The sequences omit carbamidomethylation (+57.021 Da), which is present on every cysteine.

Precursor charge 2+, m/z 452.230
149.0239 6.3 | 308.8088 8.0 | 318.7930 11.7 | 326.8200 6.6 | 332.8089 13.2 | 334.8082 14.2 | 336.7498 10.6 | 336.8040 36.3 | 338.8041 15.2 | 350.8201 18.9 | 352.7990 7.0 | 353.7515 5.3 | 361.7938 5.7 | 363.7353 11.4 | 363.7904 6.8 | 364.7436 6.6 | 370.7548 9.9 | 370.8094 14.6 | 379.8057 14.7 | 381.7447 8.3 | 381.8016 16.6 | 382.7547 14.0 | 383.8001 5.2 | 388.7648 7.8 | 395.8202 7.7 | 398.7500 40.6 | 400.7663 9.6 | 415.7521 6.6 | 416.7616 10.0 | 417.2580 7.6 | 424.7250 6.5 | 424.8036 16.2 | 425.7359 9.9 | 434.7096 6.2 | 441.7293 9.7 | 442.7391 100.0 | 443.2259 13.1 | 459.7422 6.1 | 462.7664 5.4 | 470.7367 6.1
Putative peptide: EDLENKR (50%) or EDELELR (5%) or anything else (45%)
Another sequence also explains some of the peaks.
Precursor neutral mass: 902.445 Da
Fragment ions (top candidate):
mz,ion
443.2259,precursor-H2O++
417.2580,y(3)

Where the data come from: Organism(s): Sus scrofa domesticus. The sample: strain: IPEC-J2; material: cells; genotype: overexpression of Flag-BIRC6-236aa; treatment: TGEV infection; dose: 1 MOI; time: 12 h after infection; extract: anti-Flag immunoprecipitate. Digestion protease: trypsin. Run on Orbitrap Fusion Lumos, fragmented with HCD.